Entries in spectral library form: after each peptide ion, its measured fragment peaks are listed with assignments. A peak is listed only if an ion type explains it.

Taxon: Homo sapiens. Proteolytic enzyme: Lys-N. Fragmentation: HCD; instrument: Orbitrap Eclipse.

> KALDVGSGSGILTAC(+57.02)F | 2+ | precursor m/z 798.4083
120.081 245 Imm-F
133.043 430 Imm-C(cam)
166.088 95 y1
204.080 120 int(AC(+57.02)-CO)
232.075 422 int(AC(+57.02))
308.106 196 y2-H2O
326.116 999 y2
333.124 84 int(TAC(+57.02))
397.155 175 y3
428.253 78 b4
527.320 173 b5
591.329 262 b13-H2O^2
600.333 142 b13^2
671.374 95 b7
872.445 430 b10
985.528 779 b11
1098.613 416 b12
1181.654 141 b13-H2O
1199.663 148 b13
1252.670 111 b14-H2O
1270.700 262 b14
Confidence in the match: 99%

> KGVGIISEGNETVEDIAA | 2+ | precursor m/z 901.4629
157.134 82 int(IA-CO)
161.092 175 y2
173.128 71 int(IS-CO)
185.129 141 int(IA)
201.122 490 int(IS)
217.081 126 int(SE)
227.067 145 int(ED-H2O)
229.118 339 int(VE)
244.095 80 int(NE)
245.077 285 int(ED)
285.192 82 b3
312.155 174 int(ISE-H2O)
330.167 91 int(ISE)
340.149 92 int(EDI-H2O)
344.146 428 int(VED)
358.159 150 int(EDI)
427.302 134 a5
445.194 231 int(TVED)
455.297 532 b5
540.387 105 a6
542.783 300 b11^2
568.381 841 b6
584.302 999 b12-H2O^2
593.311 518 b12^2
633.836 440 b13-H2O^2
642.845 143 b13^2
655.417 248 b7
698.862 103 b14-NH3^2
707.365 160 b14^2
755.875 185 b15-H2O^2
756.374 225 b15-NH3^2
764.878 140 b15^2
784.454 431 b8
841.473 149 b9
955.522 306 b10
1084.557 785 b11
1167.596 635 b12-H2O
1185.612 931 b12
1266.672 93 b13-H2O
1267.676 110 b13-H2O+i
1284.672 557 b13
1413.729 232 b14
1528.744 908 b15
1529.753 974 b15+i
Confidence in the match: 99%

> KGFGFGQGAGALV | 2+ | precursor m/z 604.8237
120.080 348 Imm-F
157.134 69 int(AL-CO)
185.128 57 int(AL)
186.087 47 int(GQ)
186.124 45 b2
231.170 278 y2
390.197 85 b8^2
417.195 37 b9-NH3^2
425.714 90 b9^2
445.219 42 b10-H2O^2
454.224 101 b10^2
480.738 48 b11-H2O^2
537.280 65 b5
594.300 55 b6
722.362 132 b7
779.378 214 b8
832.398 83 b9-H2O
850.408 121 b9
889.424 47 b10-H2O
907.438 554 b10
950.480 172 a11
960.470 142 b11-H2O
961.459 142 b11-NH3
978.477 999 b11
1091.571 101 b12
Confidence in the match: 99%